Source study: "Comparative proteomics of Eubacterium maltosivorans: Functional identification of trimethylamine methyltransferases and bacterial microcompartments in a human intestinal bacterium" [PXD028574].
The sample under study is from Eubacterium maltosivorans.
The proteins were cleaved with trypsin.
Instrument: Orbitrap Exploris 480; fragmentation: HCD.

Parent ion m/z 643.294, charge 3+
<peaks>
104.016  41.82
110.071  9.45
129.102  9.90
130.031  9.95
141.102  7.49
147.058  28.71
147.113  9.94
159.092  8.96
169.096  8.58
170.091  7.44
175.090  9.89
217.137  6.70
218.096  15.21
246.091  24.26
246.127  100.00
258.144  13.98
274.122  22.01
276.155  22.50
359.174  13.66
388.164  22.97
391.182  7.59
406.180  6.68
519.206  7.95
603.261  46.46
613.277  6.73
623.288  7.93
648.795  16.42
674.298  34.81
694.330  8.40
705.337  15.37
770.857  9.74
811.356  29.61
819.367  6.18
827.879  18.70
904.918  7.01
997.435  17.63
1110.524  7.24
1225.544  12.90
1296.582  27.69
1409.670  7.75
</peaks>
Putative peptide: C[+71.0371]VNMIADLWHAPDDEK [medium, 75%]
Matched peaks:
  147.113 y1
  276.155 y2
  391.182 y3
  603.261 y5
  674.298 y6
  811.356 y7
  406.180 y7^2
  997.435 y8
  1110.524 y9
  1225.544 y10
  613.277 y10^2
  1296.582 y11
  648.795 y11^2
  1409.670 y12
  705.337 y12^2
  770.857 y13^2
  827.879 y14^2
  274.122 b2
  388.164 b3
  519.206 b4
  129.102 y1-H2O
  258.144 y2-H2O
  819.367 y14-NH3^2
  147.058 a1
  246.127 a2
  141.102 int(AP-CO)
  169.096 int(AP)
  218.096 int(NM-CO)
  246.091 int(NM)
  359.174 int(NMI)
  110.071 immonium H
  159.092 immonium W